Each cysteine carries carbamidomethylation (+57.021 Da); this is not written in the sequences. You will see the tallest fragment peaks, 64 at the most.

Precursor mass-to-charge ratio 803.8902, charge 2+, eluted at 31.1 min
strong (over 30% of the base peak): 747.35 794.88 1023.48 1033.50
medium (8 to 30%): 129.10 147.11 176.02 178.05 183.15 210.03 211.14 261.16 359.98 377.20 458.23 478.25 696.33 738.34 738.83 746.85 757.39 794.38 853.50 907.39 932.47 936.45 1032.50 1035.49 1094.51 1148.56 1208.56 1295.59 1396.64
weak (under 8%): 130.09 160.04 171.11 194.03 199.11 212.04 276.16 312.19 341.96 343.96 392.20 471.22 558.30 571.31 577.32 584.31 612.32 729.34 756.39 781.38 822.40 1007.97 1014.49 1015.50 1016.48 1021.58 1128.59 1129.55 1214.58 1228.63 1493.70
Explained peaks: 147.11 is y1 +K | 276.16 is y2 +E | 377.20 is y3 +T | 478.25 is y4 +T | 577.32 is y5 +V | 822.40 is y7 +NM | 936.45 is y8 +N | 1023.48 is y9 +S | 1094.51 is y10 +A | 1208.56 is y11 +N | 1295.59 is y12 +S | 1396.64 is y13 +T | 1493.70 is y14 +P | 747.35 is y14²⁺ | 211.14 is b2 +IP | 312.19 is b3 +T | 584.31 is b6 +SNA | 1129.55 is b11 | 129.10 is y1-H2O | 130.09 is y1-NH3 | 738.34 is y14-H2O²⁺ | 738.83 is y14-NH3²⁺ | 183.15 is a2 | 794.88 is parent-H2O²⁺ | 171.11 is int PT-CO | 199.11 is int PT
Assignment: IPTSNASNNMVTTEK
Probability: 99%
Modifications: none
Formula: C65H111N19O26S
Error: -0.6 ppm
Share of listed intensity explained: 56%
Bond coverage: 13 of 14
Peptide ends: one end was not made by the enzyme

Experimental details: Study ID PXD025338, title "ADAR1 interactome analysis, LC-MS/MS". Source species: Homo sapiens. Experimental condition: strain: HEK-293T; material: cells. Proteins were digested with trypsin. For these measurements the instrument was Q Exactive and fragmentation was done by HCD.